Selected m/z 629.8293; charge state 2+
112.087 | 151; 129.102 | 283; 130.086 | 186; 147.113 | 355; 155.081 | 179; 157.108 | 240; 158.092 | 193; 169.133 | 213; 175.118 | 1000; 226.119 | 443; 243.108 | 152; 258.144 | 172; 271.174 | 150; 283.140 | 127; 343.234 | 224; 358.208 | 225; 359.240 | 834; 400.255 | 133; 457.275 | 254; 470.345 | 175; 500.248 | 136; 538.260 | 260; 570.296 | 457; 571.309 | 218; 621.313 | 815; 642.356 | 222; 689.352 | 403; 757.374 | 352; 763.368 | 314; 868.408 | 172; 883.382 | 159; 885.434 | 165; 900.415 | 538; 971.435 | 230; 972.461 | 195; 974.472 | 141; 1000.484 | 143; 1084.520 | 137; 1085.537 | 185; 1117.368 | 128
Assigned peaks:
175.118: y1
359.240: y3
621.313: prec-NH3²⁺
900.415: b8
570.296: b5
689.352: y6
157.108: y1-H2O
971.435: b9
158.092: y1-NH3
1085.537: y10-NH3
883.382: b8-NH3
112.087: imm(R-NH3)
271.174: y2-NH3
974.472: y9
1084.520: b10
Leading candidate: RQGLDQSDAIR
ID confidence: 0.90
Also possible: nothing close
Formula: C50H87N19O19 | Precursor error: +1.2 ppm | Bond coverage: 5 of 10 | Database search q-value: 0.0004 | Protein's organism: Nitrospira moscoviensis | Neutral mass: 1257.644 Da | Residues whose order the peaks leave open: R1-Q2, G3-D5, Q6-D8
Probably co-isolated: SGLNQDANGGPVK/2 at m/z 628.81, with y1 147.113, b3 258.144, y3 343.234, y4 400.255, y5 457.275, y7 642.356, y8 757.374, y9 885.434

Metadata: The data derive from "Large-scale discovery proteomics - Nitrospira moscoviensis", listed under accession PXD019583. Biological source: Nitrospira moscoviensis. Recorded for this sample: run type: fraction series; strain: M-1; genome: NZ_CP011801.1; material: cells; medium: NOB mineral salts medium with nitrite; setting: membrane bioreactor, steady state; extract: soluble protein fraction, high pH reversed-phase fractionated; fraction: high pH fraction 2. Cleaved with trypsin. MS used: Q Exactive.